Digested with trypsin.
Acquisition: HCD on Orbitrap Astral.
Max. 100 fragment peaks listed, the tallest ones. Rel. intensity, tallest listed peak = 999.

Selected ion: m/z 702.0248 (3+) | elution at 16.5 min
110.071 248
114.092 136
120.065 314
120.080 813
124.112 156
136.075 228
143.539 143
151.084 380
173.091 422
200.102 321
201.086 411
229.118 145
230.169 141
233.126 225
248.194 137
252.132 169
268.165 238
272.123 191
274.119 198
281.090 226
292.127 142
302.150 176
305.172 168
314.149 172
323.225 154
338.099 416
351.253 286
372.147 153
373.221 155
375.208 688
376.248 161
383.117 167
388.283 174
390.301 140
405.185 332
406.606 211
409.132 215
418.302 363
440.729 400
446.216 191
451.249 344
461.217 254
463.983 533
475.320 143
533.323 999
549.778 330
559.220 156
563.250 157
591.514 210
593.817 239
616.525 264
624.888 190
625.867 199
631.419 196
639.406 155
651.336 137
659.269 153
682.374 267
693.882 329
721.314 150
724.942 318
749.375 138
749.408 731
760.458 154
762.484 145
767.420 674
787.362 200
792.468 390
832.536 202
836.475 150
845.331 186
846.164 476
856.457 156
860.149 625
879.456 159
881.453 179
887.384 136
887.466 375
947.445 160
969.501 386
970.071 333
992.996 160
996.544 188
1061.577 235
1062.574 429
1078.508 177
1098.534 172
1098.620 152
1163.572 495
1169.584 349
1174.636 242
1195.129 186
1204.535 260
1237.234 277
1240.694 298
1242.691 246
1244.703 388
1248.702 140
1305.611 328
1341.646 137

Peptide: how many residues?
The peptide is 16 residues long.

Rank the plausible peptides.
[TMTpro]-LDFSMAEALNQEFLAT, high

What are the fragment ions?
120.065: y(1); 120.080: imm(F); 173.091: y(2)-H2O; 272.123: internal AEA; 372.147: internal NQE; 390.301: a(1); 418.302: b(1); 451.249: y(4); 533.323: b(2); 749.408: b(4)-H2O; 767.420: b(4); 969.501: b(6); 1098.534: b(7); 1169.584: b(8)

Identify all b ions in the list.
b1, b2, b4, b6, b7 and b8.

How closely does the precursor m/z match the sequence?
The deviation from the calculated m/z of 702.0246 is +0.3 ppm.

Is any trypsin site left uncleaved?
Missed cleavages: none.